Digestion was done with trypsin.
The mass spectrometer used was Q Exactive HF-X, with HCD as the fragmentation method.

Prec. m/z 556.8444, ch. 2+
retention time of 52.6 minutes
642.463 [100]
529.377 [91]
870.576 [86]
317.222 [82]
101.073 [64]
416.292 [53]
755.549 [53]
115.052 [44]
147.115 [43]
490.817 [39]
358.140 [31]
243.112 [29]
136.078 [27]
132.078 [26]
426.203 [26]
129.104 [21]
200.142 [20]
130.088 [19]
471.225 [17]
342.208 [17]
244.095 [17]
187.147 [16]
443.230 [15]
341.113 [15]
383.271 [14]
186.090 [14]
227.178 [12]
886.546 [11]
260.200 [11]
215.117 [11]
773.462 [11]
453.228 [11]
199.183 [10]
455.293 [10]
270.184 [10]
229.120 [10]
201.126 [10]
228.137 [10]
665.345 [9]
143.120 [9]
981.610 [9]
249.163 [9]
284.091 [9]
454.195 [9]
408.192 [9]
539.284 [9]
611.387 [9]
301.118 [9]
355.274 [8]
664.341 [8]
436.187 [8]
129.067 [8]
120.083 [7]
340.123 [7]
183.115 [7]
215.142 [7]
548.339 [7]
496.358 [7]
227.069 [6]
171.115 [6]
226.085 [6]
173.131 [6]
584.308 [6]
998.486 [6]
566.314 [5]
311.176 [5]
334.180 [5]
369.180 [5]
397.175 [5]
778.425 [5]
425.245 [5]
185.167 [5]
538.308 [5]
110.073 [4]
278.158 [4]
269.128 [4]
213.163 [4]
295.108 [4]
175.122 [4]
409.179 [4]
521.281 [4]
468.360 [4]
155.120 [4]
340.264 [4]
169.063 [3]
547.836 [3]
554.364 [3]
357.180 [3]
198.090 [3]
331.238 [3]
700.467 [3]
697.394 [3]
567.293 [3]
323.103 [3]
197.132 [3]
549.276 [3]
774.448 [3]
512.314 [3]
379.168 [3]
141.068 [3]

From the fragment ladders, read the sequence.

The precursor at m/z 556.8444 with charge 2+ has a neutral mass of 1111.674 Da.

y-ion series, C-terminus onward, starting at 19.018 (water plus a proton):
y1 147.115: +128.097 = K
y2 260.200: +113.085 = L/I
y3 317.222: +57.022 = G
y4 416.292: +99.070 = V
y5 529.377: +113.085 = L/I
y6 642.463: +113.086 = L/I
y7 755.549: +113.086 = L/I
y8 870.576: +115.027 = D
Subtracting the last y ion from MH+: 242.11 = possibly N + Q (order not shown)

b series, read from the N-terminus, beginning at a proton (1.007):
b 115.052: +114.045 = a gap consistent with N, or G + G
b 243.112: +128.060 = Q
b 358.140: +115.028 = D
b 471.225: +113.085 = L/I
b 584.308: +113.083 = L/I
b 697.394: +113.086 = L/I

What the steps support is [114.045]QDLLLVGLK; they leave the rest open. Any L could be I.

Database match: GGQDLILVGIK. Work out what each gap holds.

114.045: GG, 114.043 by calculation
The peptide's calculated mass is 1111.660 Da.

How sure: very high
Peaks accounted for:
147.115 y1
260.200 y2
317.222 y3
416.292 y4
529.377 y5
642.463 y6
755.549 y7
870.576 y8
115.052 b2
243.112 b3
358.140 b4
471.225 b5
584.308 b6
697.394 b7
129.104 y1-18
130.088 y1-17
981.610 y9-17
490.817 y9-18^2+
226.085 b3-17
341.113 b4-17
454.195 b5-17
215.117 a3
443.230 a5
547.836 precursor-18^2+
143.120 GI-28 internal
171.115 GI internal
185.167 LV-28 internal
186.090 GQ internal
199.183 LI-28 internal
201.126 DL-28 internal
213.163 LV internal
227.178 LI internal
229.120 DL internal
244.095 QD internal
270.184 LVG internal
301.118 GQD internal
340.264 LIL internal
342.208 DLI internal
357.180 QDL internal
383.271 ILVG internal
455.293 DLIL internal
101.073 immonium Q